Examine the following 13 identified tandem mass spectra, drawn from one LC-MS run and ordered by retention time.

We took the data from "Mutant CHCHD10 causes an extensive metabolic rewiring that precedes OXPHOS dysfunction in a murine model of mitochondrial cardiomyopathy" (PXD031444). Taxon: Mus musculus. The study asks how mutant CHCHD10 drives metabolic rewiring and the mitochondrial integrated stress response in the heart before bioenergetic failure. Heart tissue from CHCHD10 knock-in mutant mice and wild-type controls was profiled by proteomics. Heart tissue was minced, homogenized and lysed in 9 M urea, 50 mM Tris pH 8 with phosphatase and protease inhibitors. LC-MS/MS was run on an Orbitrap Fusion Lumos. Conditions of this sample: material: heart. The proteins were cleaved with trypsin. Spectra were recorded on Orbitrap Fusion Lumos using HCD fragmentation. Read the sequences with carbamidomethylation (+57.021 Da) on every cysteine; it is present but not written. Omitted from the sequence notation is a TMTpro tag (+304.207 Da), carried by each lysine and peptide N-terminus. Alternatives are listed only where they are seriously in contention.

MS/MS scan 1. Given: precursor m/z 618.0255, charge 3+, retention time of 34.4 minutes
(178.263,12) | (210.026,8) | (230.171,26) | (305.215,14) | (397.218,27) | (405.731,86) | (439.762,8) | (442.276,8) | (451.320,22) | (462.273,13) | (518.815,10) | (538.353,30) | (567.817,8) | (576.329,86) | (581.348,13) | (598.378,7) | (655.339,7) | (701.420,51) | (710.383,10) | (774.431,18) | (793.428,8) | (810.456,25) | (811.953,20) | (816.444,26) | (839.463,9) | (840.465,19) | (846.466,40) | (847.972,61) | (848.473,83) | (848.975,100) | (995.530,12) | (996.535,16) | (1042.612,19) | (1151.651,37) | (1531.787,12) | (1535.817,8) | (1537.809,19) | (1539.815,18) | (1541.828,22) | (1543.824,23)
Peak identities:
451.320 → y1+
538.353 → y2+
701.420 → y3+
816.444 → y4+
1042.612 → y6+
442.276 → b1+
598.378 → b2+
810.456 → b4+
405.731 → b4++
462.273 → b5++
518.815 → b6++
1151.651 → b7+
576.329 → b7++
581.348 → b2-NH3+
793.428 → b4-NH3+
397.218 → b4-NH3++
567.817 → b7-NH3++
305.215 → cleaved tag
Proposed peptide: HRPDLIDYSK
Match confidence: high

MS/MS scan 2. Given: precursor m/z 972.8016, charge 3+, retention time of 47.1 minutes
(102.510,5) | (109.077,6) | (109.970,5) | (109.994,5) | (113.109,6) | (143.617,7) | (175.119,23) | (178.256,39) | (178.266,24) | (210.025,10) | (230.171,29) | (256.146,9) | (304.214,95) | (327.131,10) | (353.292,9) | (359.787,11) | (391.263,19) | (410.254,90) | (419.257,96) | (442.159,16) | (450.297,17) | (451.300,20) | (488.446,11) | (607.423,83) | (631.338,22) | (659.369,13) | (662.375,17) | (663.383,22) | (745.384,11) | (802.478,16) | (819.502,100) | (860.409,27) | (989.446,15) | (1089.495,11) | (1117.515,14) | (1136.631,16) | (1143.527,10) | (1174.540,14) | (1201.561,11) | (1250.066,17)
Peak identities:
175.119 → y1+
607.423 → y2+
304.214 → y2++
819.502 → y4+
410.254 → y4++
1136.631 → y7+
1143.527 → y16++
419.257 → b1+
631.338 → b3+
745.384 → b4+
860.409 → b5+
989.446 → b6+
1117.515 → b7+
1174.540 → b8+
802.478 → y4-NH3+
391.263 → a1+
327.131 → PDN internal
442.159 → PDND internal
Proposed peptide: NPDNDEQGPWCYTTDPDKR
Match confidence: high

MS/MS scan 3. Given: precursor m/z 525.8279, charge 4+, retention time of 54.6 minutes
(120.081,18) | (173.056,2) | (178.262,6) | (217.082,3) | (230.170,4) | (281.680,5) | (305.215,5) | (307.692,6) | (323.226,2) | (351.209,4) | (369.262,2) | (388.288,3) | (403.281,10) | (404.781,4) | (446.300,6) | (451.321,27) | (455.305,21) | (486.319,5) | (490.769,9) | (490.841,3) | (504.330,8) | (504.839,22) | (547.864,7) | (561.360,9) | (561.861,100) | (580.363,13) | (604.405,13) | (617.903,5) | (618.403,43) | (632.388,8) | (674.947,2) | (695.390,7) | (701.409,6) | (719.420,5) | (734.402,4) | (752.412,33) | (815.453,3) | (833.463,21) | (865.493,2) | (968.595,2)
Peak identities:
451.321 → y1+
580.363 → y2+
695.390 → y3+
752.412 → y4+
865.493 → y5+
369.262 → b1++
404.781 → b2++
455.305 → b3++
504.839 → b4++
561.861 → b5++
618.403 → b6++
674.947 → b7++
281.680 → y2-H2O++
734.402 → y4-H2O+
446.300 → b3-H2O++
173.056 → GD internal
305.215 → cleaved tag
Proposed peptide: KATVNLLGDEK
Match confidence: high

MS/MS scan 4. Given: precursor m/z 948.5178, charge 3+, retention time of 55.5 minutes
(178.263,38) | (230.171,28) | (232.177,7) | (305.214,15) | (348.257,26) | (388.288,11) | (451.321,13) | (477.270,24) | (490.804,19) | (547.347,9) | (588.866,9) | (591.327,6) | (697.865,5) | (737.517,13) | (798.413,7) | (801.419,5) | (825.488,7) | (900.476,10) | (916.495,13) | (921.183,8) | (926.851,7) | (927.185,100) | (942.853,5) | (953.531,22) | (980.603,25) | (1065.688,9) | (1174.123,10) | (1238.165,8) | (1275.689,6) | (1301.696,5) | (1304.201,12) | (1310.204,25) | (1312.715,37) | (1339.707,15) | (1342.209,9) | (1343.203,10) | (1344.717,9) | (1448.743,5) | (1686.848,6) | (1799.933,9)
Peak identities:
451.321 → y1+
953.531 → y4+
477.270 → y4++
591.327 → y6++
1339.707 → y8+
737.517 → b1+
980.603 → b4+
490.804 → b4++
547.347 → b5++
1799.933 → y12-CH4SO+
927.185 → parent-CH4SO+++
305.214 → cleaved tag
Proposed peptide: KGADIM(ox)YTGTLDCWRK
Match confidence: fairly high

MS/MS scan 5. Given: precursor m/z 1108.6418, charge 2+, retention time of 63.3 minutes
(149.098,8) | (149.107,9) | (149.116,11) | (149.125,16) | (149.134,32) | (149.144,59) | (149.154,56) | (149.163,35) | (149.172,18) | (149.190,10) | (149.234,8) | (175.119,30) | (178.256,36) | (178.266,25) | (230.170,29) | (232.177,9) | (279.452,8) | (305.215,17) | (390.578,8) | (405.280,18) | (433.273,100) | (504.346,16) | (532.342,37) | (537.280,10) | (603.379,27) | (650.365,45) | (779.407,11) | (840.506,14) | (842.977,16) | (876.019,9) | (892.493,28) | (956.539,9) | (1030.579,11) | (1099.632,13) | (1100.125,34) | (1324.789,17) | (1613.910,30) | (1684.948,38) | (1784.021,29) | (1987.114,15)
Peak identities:
175.119 → y1+
537.280 → y4+
650.365 → y5+
779.407 → y6+
1613.910 → y11+
1684.948 → y12+
842.977 → y12++
1784.021 → y13+
433.273 → b1+
532.342 → b2+
603.379 → b3+
892.493 → b6+
1324.789 → b7+
840.506 → b10++
876.019 → b11++
405.280 → a1+
504.346 → a2+
1099.632 → parent-H2O++
1100.125 → parent-NH3++
305.215 → cleaved tag
Proposed peptide: QVAGTMKLELAQYR
Match confidence: high

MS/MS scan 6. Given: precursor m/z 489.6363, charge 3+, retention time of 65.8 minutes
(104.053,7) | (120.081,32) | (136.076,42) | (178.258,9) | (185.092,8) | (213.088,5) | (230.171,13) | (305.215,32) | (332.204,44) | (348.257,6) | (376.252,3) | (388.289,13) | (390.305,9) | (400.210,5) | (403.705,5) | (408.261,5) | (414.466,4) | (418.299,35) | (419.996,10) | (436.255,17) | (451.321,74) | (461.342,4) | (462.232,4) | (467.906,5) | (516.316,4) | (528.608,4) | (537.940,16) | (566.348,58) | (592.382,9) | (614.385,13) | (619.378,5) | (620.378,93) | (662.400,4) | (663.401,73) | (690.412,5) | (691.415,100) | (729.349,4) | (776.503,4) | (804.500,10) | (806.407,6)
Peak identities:
451.321 → y1+
566.348 → y2+
663.401 → y3+
332.204 → y3++
418.299 → b1+
620.378 → b3+
691.415 → b4+
804.500 → b5+
390.305 → a1+
461.342 → a2+
592.382 → a3+
776.503 → a5+
185.092 → PD-CO internal
213.088 → PD internal
104.053 → immonium M
305.215 → cleaved tag
Proposed peptide: LAMAIPDK
Match confidence: high

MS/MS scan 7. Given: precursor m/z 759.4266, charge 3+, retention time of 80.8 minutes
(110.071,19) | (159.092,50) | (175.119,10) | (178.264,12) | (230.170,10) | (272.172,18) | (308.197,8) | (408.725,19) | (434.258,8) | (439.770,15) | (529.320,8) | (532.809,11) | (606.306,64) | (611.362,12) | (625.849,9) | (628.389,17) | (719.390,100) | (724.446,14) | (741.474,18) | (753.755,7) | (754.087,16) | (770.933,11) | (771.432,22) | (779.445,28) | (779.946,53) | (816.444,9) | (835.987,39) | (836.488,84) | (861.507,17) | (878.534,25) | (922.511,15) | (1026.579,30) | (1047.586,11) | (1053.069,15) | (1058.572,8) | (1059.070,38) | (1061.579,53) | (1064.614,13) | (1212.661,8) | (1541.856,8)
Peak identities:
175.119 → y1+
272.172 → y2+
529.320 → y4+
628.389 → y5+
741.474 → y6+
878.534 → y7+
439.770 → y7++
1064.614 → y8+
532.809 → y8++
625.849 → y9++
779.445 → y12++
835.987 → y13++
434.258 → b1+
606.306 → b3+
719.390 → b4+
816.444 → b5+
1026.579 → b7+
1212.661 → b8+
611.362 → y5-NH3+
724.446 → y6-NH3+
861.507 → y7-NH3+
1047.586 → y8-NH3+
770.933 → y12-NH3++
753.755 → parent-NH3+++
308.197 → LPP internal
110.071 → immonium H
159.092 → immonium W
754.087 → parent-NH3+++ iso1
Proposed peptide: EGDLPPLWWHIVTRPR
Match confidence: high

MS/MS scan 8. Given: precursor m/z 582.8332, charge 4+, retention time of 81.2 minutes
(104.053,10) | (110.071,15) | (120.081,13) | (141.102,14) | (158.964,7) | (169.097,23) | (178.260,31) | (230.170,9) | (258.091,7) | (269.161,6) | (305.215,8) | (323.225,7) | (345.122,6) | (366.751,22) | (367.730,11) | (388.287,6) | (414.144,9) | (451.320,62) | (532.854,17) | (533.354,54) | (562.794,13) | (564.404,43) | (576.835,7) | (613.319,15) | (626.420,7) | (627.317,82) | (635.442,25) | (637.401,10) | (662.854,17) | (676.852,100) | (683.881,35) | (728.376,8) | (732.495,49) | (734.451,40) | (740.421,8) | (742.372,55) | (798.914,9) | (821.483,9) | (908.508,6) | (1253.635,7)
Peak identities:
451.320 → y1+
564.404 → y2+
635.442 → y3+
732.495 → y4+
366.751 → y4++
562.794 → b7++
1253.635 → b8+
627.317 → b8++
676.852 → b9++
742.372 → b10++
798.914 → b11++
141.102 → PA-CO internal
169.097 → PA internal
104.053 → immonium M
120.081 → immonium F
305.215 → cleaved tag
Proposed peptide: RFGLEGCEVMIPALK
Match confidence: high

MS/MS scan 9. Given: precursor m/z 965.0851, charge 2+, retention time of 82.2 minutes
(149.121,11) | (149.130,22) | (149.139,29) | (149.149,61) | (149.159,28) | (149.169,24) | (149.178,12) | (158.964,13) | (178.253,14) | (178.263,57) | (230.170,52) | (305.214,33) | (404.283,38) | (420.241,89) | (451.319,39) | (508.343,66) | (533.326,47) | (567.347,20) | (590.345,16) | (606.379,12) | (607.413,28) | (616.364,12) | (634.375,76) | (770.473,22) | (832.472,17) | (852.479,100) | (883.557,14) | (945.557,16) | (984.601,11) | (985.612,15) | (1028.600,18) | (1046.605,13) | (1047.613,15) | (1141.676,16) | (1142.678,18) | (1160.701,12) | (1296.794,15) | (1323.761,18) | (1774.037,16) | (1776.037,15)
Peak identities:
451.319 → y1+
508.343 → y2+
607.413 → y3+
770.473 → y4+
883.557 → y5+
984.601 → y6+
420.241 → b1+
533.326 → b2+
634.375 → b3+
832.472 → b5+
945.557 → b6+
1046.605 → b7+
616.364 → b3-H2O+
1028.600 → b7-H2O+
1141.676 → b8-H2O+
606.379 → a3+
305.214 → cleaved tag
1047.613 → b7+ iso1
1142.678 → b8-H2O+ iso1
Proposed peptide: DITPTLTLYVGK
Match confidence: high

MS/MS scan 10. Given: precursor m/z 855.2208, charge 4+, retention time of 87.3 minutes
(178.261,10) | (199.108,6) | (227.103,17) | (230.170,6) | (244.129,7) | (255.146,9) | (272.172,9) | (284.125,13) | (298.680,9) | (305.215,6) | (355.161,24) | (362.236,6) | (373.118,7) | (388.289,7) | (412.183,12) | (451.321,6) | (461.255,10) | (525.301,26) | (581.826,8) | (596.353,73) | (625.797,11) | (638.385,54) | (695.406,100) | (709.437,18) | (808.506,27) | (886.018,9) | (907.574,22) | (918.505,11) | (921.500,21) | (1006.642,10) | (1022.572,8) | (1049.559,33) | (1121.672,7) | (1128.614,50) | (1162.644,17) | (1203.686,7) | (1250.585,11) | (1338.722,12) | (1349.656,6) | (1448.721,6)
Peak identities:
272.172 → y2+
596.353 → y6+
298.680 → y6++
709.437 → y7+
808.506 → y8+
907.574 → y9+
1006.642 → y10+
1121.672 → y11+
1338.722 → y13+
886.018 → y14++
1022.572 → y16++
1128.614 → y18++
362.236 → b1+
525.301 → b2+
638.385 → b3+
695.406 → b4+
921.500 → b6+
1049.559 → b7+
1162.644 → b8+
255.146 → y2-NH3+
199.108 → PE-CO internal
227.103 → PE internal
284.125 → GPE internal
355.161 → PEQ internal
373.118 → PDC internal
412.183 → GPEQ internal
918.505 → PDCLK internal
305.215 → cleaved tag
Proposed peptide: GYLGPEQLPDCLKGCDVVVIPAGVPR
Match confidence: high

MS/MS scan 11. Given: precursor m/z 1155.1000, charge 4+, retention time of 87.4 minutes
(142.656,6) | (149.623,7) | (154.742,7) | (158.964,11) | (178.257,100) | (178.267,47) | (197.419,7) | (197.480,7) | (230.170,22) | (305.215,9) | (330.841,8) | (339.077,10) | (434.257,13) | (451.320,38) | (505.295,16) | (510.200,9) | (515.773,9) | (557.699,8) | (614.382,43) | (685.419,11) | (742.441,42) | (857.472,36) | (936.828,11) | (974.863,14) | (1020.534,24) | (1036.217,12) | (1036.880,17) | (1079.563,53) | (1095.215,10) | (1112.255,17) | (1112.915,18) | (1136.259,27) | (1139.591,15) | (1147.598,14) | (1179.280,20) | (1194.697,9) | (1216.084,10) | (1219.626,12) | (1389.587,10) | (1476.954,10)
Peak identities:
451.320 → y1+
614.382 → y2+
685.419 → y3+
742.441 → y4+
857.472 → y5+
1020.534 → y6+
1219.626 → y8+
434.257 → b1+
505.295 → b2+
305.215 → cleaved tag
Proposed peptide: EAINQGM(ox)DEELERDEKVFLLGEEVAQYDGAYK
Match confidence: fairly high

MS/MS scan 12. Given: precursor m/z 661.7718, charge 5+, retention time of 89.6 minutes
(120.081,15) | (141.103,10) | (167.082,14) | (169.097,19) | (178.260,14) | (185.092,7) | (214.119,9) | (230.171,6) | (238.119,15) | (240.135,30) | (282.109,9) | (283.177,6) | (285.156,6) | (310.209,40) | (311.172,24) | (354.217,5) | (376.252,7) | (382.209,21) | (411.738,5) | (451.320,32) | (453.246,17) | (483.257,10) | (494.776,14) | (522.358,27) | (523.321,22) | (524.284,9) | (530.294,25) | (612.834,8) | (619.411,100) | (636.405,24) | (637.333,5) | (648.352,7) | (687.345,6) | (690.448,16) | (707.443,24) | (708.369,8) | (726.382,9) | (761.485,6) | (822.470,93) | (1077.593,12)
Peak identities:
451.320 → y1+
522.358 → y2+
619.411 → y3+
310.209 → y3++
690.448 → y4+
761.485 → y5+
376.252 → b1+
523.321 → b2+
636.405 → b3+
707.443 → b4+
822.470 → b5+
1077.593 → b8+
141.103 → AP-CO internal
167.082 → PS-H2O internal
169.097 → AP internal
185.092 → PS internal
214.119 → AAA internal
240.135 → AAP internal
285.156 → AAAA internal
311.172 → AAAP internal
382.209 → PAAAA internal
453.246 → PAAAAA internal
483.257 → PAAAAT internal
120.081 → immonium F
Proposed peptide: AFLADPSAFAAAAPAAAATTAAPAAAAAPAK
Match confidence: fairly high

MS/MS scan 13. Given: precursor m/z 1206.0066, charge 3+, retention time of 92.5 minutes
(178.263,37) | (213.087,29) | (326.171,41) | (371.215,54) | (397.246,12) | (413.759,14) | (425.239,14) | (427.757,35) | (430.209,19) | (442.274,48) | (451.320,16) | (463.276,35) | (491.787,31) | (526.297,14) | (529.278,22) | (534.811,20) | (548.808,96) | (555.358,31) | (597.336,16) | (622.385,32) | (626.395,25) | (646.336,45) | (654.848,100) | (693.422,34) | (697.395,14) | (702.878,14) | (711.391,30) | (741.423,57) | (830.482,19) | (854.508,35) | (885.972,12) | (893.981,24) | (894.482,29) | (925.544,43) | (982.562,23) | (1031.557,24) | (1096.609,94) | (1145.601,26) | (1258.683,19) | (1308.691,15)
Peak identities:
451.320 → y1+
622.385 → y3+
693.422 → y4+
830.482 → y5+
1031.557 → y8+
1145.601 → y9+
1258.683 → y10+
893.981 → y15++
442.274 → b1+
555.358 → b2+
626.395 → b3+
741.423 → b4+
371.215 → b4++
854.508 → b5+
427.757 → b5++
925.544 → b6+
463.276 → b6++
982.562 → b7+
491.787 → b7++
1096.609 → b8+
548.808 → b8++
597.336 → b9++
1308.691 → b10+
654.848 → b10++
711.391 → b11++
646.336 → b10-NH3++
702.878 → b11-NH3++
213.087 → PD internal
326.171 → PDL internal
425.239 → PDLV internal
430.209 → PAFN internal
529.278 → PAFNV internal
894.482 → y15++ iso1
Proposed peptide: HIADLAGNPDLVLPVPAFNVINGGSHAGNK
Match confidence: high